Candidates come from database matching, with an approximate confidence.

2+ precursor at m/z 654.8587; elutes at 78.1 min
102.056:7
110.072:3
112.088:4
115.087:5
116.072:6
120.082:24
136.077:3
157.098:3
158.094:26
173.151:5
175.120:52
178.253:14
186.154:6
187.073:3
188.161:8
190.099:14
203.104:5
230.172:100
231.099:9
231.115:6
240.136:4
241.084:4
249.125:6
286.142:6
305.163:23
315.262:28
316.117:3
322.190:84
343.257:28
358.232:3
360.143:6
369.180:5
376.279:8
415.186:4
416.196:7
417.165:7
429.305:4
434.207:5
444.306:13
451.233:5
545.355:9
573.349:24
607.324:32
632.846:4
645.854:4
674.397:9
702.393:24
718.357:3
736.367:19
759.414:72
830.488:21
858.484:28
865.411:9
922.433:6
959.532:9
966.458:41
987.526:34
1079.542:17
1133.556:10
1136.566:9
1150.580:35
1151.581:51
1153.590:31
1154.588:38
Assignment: (tmt)-ITEEGVEFR
Certainty: 99%
Calculated monoisotopic mass: 1307.6924 Da | Mass error: +8.0 ppm | Bonds covered: 8 of 8 | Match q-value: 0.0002 | From protein: Queuine tRNA-ribosyltransferase (tgt, B8FQV2) | Location: 108-116 | Precursor neutral mass: 1307.703 Da | Order not shown by the fragments: none
What each peak is: 175.120: y1; 322.190: y2; 451.233: y3; 607.324: y5; 736.367: y6; 865.411: y7; 966.458: y8; 343.257: b1; 444.306: b2; 573.349: b3; 702.393: b4; 759.414: b5; 858.484: b6; 987.526: b7; 158.094: y1-NH3; 305.163: y2-NH3; 434.207: y3-NH3; 718.357: y6-H2O; 315.262: a1; 545.355: a3; 674.397: a4; 830.488: a6; 959.532: a7; 645.854: p-H2O++; 157.098: int GV; 187.073: int EG; 203.104: int TE-CO; 231.099: int TE; 286.142: int EGV; 316.117: int EEG; 360.143: int TEE; 415.186: int EEGV; 417.165: int TEEG; 102.056: immonium E; 112.088: immonium R-NH3; 120.082: immonium F; 230.172: cleaved tag

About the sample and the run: The sample analysed here came from Desulfitobacterium hafniense DCB-2. Sample conditions: strain: DCB-2; material: cells; extract: OFF-Gel peptide fraction; fraction: 01. Proteolysis: trypsin. Spectra were acquired by HCD fragmentation; the instrument was Orbitrap Fusion Lumos.